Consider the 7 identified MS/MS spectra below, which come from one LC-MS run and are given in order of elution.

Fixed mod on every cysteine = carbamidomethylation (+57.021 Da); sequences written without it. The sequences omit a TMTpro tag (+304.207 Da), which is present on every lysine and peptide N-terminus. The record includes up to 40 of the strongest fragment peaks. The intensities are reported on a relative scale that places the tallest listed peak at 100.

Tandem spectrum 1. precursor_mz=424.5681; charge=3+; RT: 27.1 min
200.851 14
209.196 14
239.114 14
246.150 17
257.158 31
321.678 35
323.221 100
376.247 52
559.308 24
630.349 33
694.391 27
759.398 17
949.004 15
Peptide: AHEAALEAR 0.90
Molecular formula: C48[13C]7H91N15[15N]2O17; Matched intensity: 53%; Backbone bonds with an ion: 5 of 8; Source protein: ELKS/Rab6-interacting/CAST family member 1 (ERC1, Q8IUD2); Residues: 720-728; Order not shown by the fragments: A5-E7, A8-R9
Annotated peaks: 246.150: y2; 257.158: b2^2; 321.678: b3^2; 376.247: b1; 559.308: y5; 630.349: y6; 759.398: y7

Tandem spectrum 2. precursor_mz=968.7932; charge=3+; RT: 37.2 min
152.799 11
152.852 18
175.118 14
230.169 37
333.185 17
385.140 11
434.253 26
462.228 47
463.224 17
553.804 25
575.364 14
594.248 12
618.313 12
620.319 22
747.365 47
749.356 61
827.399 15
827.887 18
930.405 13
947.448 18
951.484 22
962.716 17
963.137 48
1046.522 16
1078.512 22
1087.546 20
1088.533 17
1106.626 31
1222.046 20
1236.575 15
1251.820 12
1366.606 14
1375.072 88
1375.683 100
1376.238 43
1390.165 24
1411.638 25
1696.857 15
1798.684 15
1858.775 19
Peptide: EGEEPTVYSDEEEPKDESAR 0.99
Molecular formula: C110[13C]14H192N26[15N]4O49; Matched intensity: 33%; Backbone bonds with an ion: 10 of 19; Source protein: Membrane-associated progesterone receptor component 1 (PGRMC1, O00264); Residues: 173-192; Order not shown by the fragments: G2-E3, P5-T6, Y8-D10, P14-D16, S18-A19
Annotated peaks: 175.118: y1; 333.185: y3; 434.253: b1; 462.228: y4; 553.804: y7^2; 620.319: b3; 747.365: y10^2; 749.356: b4; 947.448: b6; 1046.522: b7; 1078.512: y16^2; 1411.638: b10

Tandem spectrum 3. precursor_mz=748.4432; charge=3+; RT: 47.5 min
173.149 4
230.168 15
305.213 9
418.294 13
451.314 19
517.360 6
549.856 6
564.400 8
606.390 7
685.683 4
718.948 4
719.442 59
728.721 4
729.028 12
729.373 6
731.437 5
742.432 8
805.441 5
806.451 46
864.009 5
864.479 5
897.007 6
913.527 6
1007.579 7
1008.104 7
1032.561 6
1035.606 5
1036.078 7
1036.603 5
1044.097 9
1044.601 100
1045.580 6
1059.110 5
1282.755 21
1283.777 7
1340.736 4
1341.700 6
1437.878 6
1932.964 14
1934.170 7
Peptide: LVSSDPEINTKK 0.99
Molecular formula: C81[13C]21H174N18[15N]6O30; Matched intensity: 41%; Backbone bonds with an ion: 6 of 11; Order not shown by the fragments: S3-D5, P6-E7, N9-K11
Annotated peaks: 305.213: tag ion; 418.294: b1; 451.314: y1; 517.360: b2; 549.856: y4^2; 606.390: y5^2; 719.442: y7^2; 742.432: precursor-18^3; 806.451: b5; 897.007: b11^2; 913.527: y11^2; 1032.561: b7; 1437.878: y7

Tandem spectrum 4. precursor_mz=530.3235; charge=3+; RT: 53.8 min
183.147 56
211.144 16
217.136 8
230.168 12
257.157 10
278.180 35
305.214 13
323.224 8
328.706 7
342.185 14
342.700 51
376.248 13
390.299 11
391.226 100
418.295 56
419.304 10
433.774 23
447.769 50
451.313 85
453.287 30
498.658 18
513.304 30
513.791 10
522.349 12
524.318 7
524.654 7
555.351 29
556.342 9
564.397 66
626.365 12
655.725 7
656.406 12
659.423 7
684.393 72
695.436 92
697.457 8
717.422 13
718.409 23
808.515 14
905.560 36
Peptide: IHEPIMLK 0.99
Molecular formula: C61[13C]14H127N13[15N]4O17S; Matched intensity: 69%; Backbone bonds with an ion: 7 of 7; Order not shown by the fragments: none
Annotated peaks: 278.180: b2^2; 342.700: b3^2; 390.299: a1; 391.226: b4^2; 418.295: b1; 447.769: b5^2; 451.313: y1; 453.287: y5^2; 524.318: precursor-18^3; 524.654: precursor-17^3; 555.351: b2; 564.397: y2; 656.406: a3; 684.393: b3; 695.436: y3; 808.515: y4; 905.560: y5

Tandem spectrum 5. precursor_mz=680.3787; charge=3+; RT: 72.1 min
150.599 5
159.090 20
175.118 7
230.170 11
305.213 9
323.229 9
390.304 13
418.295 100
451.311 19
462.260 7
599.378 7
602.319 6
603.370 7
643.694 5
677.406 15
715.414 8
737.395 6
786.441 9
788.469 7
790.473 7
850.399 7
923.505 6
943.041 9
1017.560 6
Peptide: QGLWLDVHALGELQR 0.99
Molecular formula: C86[13C]7H148N24[15N]2O25; Matched intensity: 28%; Backbone bonds with an ion: 7 of 14; Source protein: Alanine--tRNA ligase, mitochondrial (AARS2, Q5JTZ9); Residues: 490-504; Order not shown by the fragments: Q1-L3, W4-D6, G11-Q14
Annotated peaks: 159.090: W immonium; 175.118: y1; 305.213: tag ion; 462.260: y8^2; 602.319: y5; 603.370: b3; 715.414: y6; 786.441: y7; 923.505: y8; 1017.560: b6

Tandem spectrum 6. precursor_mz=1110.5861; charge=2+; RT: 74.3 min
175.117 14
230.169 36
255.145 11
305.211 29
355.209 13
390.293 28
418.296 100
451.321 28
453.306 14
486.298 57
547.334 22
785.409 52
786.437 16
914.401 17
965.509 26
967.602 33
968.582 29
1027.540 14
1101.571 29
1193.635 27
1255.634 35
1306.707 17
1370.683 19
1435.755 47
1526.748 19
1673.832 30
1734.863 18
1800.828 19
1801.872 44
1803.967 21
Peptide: IEFGVDEVIEPSDTLPR 0.99
Molecular formula: C93[13C]7H159N21[15N]2O33; Matched intensity: 69%; Backbone bonds with an ion: 10 of 16; Source protein: Ubiquitin carboxyl-terminal hydrolase 10 (USP10, Q14694); Residues: 57-73; Order not shown by the fragments: G4-V5, E7-V8, P11-D13, T14-P16
Annotated peaks: 175.117: y1; 255.145: y2-17; 305.211: tag ion; 390.293: a1; 418.296: b1; 486.298: y4; 547.334: b2; 785.409: y7; 965.509: b6; 1027.540: y9; 1101.571: precursor-18^2; 1193.635: b8; 1255.634: y11; 1306.707: b9; 1370.683: y12; 1435.755: b10; 1526.748: y14; 1673.832: y15; 1734.863: b13

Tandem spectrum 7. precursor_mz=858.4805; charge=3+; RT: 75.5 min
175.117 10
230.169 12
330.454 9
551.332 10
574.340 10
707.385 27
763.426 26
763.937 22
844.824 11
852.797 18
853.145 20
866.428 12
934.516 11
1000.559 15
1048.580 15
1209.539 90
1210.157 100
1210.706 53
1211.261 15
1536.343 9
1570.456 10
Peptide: TVSDLIDQKVYELQASR 0.90
Molecular formula: C101[13C]14H191N25[15N]4O36; Matched intensity: 26%; Backbone bonds with an ion: 5 of 16; Order not shown by the fragments: T1-D4, L5-D7, Q8-V10, Y11-E12, L13-S16
Annotated peaks: 175.117: y1; 574.340: y5; 707.385: b4; 763.426: y10^2; 852.797: precursor-17^3; 866.428: y7; 1000.559: b12^2; 1048.580: b7

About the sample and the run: The study covers Homo sapiens and Bos taurus. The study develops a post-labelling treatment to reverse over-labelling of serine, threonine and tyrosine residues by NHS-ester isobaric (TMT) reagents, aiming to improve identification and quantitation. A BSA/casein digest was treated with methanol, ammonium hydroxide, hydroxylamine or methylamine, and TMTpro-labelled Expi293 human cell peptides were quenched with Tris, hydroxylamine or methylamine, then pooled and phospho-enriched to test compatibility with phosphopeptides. Sample conditions: strain: Expi293; material: cell line tryptic peptides; treatment: Tris quench. The proteins had been digested by trypsin. These are HCD spectra acquired on Orbitrap Ascend.